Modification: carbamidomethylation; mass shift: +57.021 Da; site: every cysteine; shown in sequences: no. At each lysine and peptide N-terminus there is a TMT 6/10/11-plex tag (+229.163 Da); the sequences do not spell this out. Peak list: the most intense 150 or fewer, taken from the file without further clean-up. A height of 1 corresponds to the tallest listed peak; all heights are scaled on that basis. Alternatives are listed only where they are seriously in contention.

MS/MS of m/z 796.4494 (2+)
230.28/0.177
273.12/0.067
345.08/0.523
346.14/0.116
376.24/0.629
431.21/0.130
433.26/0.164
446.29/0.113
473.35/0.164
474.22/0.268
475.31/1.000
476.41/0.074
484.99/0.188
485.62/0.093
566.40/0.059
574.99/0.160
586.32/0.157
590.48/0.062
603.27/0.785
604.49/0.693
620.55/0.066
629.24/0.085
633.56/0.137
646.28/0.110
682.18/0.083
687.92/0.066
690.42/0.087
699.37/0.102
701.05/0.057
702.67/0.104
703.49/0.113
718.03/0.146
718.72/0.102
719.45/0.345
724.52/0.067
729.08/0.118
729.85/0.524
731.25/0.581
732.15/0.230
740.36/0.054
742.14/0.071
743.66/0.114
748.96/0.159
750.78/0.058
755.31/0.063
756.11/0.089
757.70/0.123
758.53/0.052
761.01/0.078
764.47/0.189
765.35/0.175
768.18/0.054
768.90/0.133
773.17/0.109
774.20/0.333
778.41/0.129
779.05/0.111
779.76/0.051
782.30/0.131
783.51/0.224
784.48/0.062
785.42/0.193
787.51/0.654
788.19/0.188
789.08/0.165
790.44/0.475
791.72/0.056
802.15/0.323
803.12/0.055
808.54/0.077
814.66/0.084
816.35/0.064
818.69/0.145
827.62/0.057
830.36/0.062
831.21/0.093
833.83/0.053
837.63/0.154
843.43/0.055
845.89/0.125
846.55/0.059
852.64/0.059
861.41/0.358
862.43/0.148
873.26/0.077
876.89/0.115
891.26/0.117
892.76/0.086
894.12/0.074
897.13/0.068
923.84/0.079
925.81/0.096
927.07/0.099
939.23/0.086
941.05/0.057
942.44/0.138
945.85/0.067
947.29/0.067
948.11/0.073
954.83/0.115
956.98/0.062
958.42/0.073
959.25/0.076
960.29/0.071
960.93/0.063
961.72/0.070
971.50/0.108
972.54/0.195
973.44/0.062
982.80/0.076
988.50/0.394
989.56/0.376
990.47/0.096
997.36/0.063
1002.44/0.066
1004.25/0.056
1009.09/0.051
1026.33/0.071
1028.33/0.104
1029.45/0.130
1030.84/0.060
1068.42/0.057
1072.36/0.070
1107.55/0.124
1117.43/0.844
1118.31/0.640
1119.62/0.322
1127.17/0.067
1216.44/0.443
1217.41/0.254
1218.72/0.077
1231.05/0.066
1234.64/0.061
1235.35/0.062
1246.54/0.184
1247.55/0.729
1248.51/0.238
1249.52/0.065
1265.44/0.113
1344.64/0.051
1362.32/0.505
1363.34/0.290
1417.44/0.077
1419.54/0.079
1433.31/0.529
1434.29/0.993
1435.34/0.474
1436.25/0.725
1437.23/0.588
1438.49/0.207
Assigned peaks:
376.24: y1 +K
475.31: y2 +V
790.44: y4 +WE
861.41: y5 +A
431.21: y5(2+)
1265.44: y8 +FEQ
633.56: y8(2+)
474.22: b2 +PF
603.27: b3 +E
731.25: b4 +Q
802.15: b5 +A
988.50: b6 +W
1117.43: b7 +E
1216.44: b8 +V
843.43: y5-18
785.42: b5-17
446.29: a2
971.50: b6-17 or y6-18
787.51: precursor-18(2+)
476.41: y2+i
732.15: b4+i
803.12: b5+i
862.43: y5+i
1118.31: b7+i
1217.41: b8+i
First choice: PFEQAWEVK (prob. 99%)
Molecular formula: C70[13C]8H116N14[15N]2O19
Error: +1.9 ppm
Share of listed intensity explained: 33%
Bond coverage: 8 of 8
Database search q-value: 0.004
Source protein: Reticulon-4 (Rtn4, Q99P72)
Position in protein: 372-380
Organism: Mus musculus
Measured neutral mass: 1590.884 Da

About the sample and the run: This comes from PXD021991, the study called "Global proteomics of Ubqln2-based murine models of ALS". Species listed for the study: Homo sapiens and Mus musculus. Experimental condition: material: hippocampus; tmt channels: Ubqln2 knockout and wild type littermates mixed; method: TMT10-plex SPS-MS3, Orbitrap Fusion; fraction: 10. Digested with trypsin. Ion dissociation was performed by CID. MS2 resolution: low (0.5 m/z tolerance).